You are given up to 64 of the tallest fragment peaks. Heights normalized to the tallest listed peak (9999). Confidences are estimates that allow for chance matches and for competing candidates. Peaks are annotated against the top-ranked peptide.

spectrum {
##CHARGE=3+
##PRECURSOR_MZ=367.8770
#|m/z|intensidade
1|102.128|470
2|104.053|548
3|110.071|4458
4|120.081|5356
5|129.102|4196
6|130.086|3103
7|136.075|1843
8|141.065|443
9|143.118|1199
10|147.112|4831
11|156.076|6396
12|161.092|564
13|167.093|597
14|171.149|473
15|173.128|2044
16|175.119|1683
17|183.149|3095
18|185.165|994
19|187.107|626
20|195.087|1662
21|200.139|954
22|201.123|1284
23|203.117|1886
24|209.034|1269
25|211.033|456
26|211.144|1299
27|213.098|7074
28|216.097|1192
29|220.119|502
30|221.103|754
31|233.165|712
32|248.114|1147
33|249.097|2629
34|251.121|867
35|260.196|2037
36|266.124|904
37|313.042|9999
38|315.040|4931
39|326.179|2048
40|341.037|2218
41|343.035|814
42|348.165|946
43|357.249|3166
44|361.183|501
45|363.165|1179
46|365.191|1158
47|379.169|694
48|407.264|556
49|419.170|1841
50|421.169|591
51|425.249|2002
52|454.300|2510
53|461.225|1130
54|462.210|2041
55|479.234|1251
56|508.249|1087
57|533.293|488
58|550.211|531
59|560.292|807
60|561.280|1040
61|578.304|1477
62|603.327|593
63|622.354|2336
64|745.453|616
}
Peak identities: y(1)+ +H = 156.076, y(2)+ +G = 213.098, y(3)+ +I = 326.179, y(4)+ +V = 425.249, b(2)+ +QH = 266.124, b(3)+ +V = 365.191, b(4)+ +N = 479.234, b(5)+ +V = 578.304, y(2)-H2O+ = 195.087, b(2)-H2O+ = 248.114, b(2)-NH3+ = 249.097, b(3)-NH3+ = 348.165, b(4)-H2O+ = 461.225, b(4)-NH3+ = 462.210, b(5)-H2O+ = 560.292, b(5)-NH3+ = 561.280, immonium H = 110.071
Peptide call: QHVNVVVIGH, high, 99%
Modifications: none | Chemical formula: C49H80N16O13 | Calculated monoisotopic mass: 1100.6091 Da | Mass error: +0.1 ppm | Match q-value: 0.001 | Protein: Elongation factor 1-alpha (DASC09_009800, A0AAV5QFD5) | Location: 6-15 | Neutral mass: 1100.609 Da | Stretches of unproven order: Q1-H2

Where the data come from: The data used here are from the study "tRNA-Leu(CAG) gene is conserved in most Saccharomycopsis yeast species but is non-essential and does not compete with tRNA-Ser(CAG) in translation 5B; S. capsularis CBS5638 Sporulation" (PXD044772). Origin (species): Saccharomycopsis capsularis. Experimental condition: strain: CBS5638; material: cells; treatment: sporulation; time: 24 days; medium: YM agar. Proteolysis: trypsin. The spectra were recorded on Q Exactive. Multiply charged fragments may be listed at their singly charged m/z, since the data were charge-deconvoluted.